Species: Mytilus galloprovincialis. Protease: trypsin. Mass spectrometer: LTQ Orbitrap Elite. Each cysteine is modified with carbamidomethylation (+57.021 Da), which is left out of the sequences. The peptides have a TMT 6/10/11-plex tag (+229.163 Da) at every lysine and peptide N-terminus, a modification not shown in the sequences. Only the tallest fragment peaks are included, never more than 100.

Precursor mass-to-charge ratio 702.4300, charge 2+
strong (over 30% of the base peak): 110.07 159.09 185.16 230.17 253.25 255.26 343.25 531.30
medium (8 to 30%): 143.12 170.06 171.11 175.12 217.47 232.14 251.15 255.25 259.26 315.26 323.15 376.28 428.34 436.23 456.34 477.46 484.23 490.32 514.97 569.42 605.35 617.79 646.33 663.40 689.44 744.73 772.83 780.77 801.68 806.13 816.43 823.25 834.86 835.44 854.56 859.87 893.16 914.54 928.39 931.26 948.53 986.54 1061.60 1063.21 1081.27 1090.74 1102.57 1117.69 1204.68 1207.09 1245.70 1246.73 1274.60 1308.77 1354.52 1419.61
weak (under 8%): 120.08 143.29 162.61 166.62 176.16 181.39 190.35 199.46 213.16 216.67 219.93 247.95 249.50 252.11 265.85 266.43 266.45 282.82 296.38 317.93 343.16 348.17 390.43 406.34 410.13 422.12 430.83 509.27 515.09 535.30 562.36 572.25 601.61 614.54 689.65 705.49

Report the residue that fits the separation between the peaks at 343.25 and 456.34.
Peak-to-peak difference 113.09; matches leucine or isoleucine (L/I), residue mass 113.08.

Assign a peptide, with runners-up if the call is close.
- LILTEDGGK	near certain

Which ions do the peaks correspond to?
230.17 whole tag
531.30 y8++
343.25 b1
456.34 b2
1061.60 y8
490.32 y3
914.54 b6
315.26 a1
376.28 y1
835.44 y6
605.35 y4
948.53 y7
569.42 b3
428.34 a2

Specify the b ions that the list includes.
b1, b2, b3 and b6.

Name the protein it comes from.
Fibrinogen C-terminal domain-containing protein (MGAL_10B067633, A0A8B6H4H9), residues 196 to 204.

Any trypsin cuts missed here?
Zero missed sites.

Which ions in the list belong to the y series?
y1, y3, y4, y6, y7 and y8.